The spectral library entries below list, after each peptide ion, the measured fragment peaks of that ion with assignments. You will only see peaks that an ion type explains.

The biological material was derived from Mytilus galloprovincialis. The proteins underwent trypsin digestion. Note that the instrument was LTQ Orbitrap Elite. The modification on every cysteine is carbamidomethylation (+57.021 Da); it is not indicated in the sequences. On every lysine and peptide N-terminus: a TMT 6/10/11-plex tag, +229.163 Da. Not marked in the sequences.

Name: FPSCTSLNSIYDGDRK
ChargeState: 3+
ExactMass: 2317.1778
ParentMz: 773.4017
mz_values: [120.0805, 133.0430, 136.0757, 230.1703, 266.6920, 327.1122, 331.1076, 345.1224, 349.1181, 349.2439, 352.7173, 376.2758, 377.2387, 446.1694, 515.3499, 532.3781, 543.3123, 561.3237, 687.3987, 704.4265, 721.3508, 799.4215, 802.4266, 804.3781, 819.4487, 822.3982, 881.4352, 891.4217, 909.4307, 965.4828, 982.5150, 1022.5145, 1078.5736, 1095.5991, 1136.5461, 1165.6115, 1182.6357, 1279.6379, 1296.6685, 1479.7573, 1496.7734, 1597.8334, 1769.8066, 1786.8040, 1844.8751, 1941.9440]
intensity_values: [77, 69, 66, 999, 21, 56, 19, 30, 17, 235, 86, 144, 190, 19, 46, 47, 20, 71, 73, 188, 37, 20, 64, 21, 38, 35, 32, 51, 72, 60, 47, 35, 21, 24, 21, 20, 46, 31, 82, 18, 38, 21, 19, 45, 19, 135]
assignment: ["F immonium", "C(cam) immonium", "Y immonium", "whole tag", "y2(2+)", "int(PSC-18)", "int(SCT-18)", "int(PSC)", "int(SCT)", "a1", "y4(2+)", "y1", "b1", "int(PSCT)", "y2-17", "y2", "b3-18", "b3", "y4-17", "y4", "b4", "y12(2+)", "y5-17", "b5-18", "y5", "b5", "a6", "b6-18", "b6", "y6-17", "y6", "b7", "y7-17", "y7", "b8", "y8-17", "y8", "y9-17", "y9", "y11-17", "y11", "y12", "b14-17", "b14", "y14", "y15"]
Est. probability: 0.99

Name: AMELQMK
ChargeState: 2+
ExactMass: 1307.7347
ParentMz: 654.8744
mz_values: [104.0528, 230.1700, 273.2122, 301.2072, 376.2750, 404.2532, 432.2466, 507.3150, 533.2956, 561.2897, 618.3469, 635.3752, 646.3799, 674.3734, 748.4596, 774.4382, 802.4321, 877.4940, 933.4656, 1008.5371, 1308.7393]
intensity_values: [17, 999, 250, 391, 192, 83, 221, 221, 187, 632, 66, 178, 84, 274, 129, 117, 265, 53, 41, 66, 158]
assignment: ["M immonium", "whole tag", "a1", "b1", "y1", "a2", "b2", "y2", "a3", "b3", "y3-17", "y3", "a4", "b4", "y4", "a5", "b5", "y5", "b6", "y6", "precursor"]
Est. probability: 0.99

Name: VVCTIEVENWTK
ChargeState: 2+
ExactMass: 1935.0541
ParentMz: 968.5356
mz_values: [159.0918, 230.1701, 301.2437, 329.2388, 343.1432, 344.1807, 357.1575, 361.1536, 375.1701, 376.2753, 400.3116, 428.3067, 474.2369, 477.3229, 504.2114, 560.3425, 588.3372, 661.3903, 663.4041, 671.3751, 689.3843, 760.4126, 774.4758, 777.4467, 802.4685, 906.4894, 931.5126, 1005.5439, 1030.5786, 1159.6185, 1348.7144]
intensity_values: [68, 999, 323, 401, 25, 22, 26, 44, 29, 171, 32, 212, 17, 157, 30, 70, 165, 95, 111, 34, 233, 12, 45, 80, 148, 67, 278, 33, 68, 47, 19]
assignment: ["W immonium", "whole tag", "a1", "b1", "int(VCT-18)", "int(TIE)", "int(CTI-18)", "int(VCT)", "int(CTI)", "y1", "a2", "b2", "int(VCTI)", "y2", "int(CTIE)", "a3", "b3", "a4", "y3", "b4-18", "b4", "y4-17", "a5", "y4", "b5", "y5", "b6", "y6", "b7", "b8", "y9"]
Est. probability: 0.99

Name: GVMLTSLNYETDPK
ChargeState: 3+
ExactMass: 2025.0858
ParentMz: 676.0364
mz_values: [102.0548, 104.0523, 136.0753, 230.1702, 237.1671, 376.2756, 386.2592, 473.3279, 517.3007, 630.3833, 731.4299, 818.4614]
intensity_values: [68, 50, 238, 999, 81, 429, 141, 726, 356, 172, 100, 185]
assignment: ["E immonium", "M immonium", "Y immonium", "whole tag", "y2(2+)", "y1", "b2", "y2", "b3", "b4", "b5", "b6"]
Est. probability: 0.99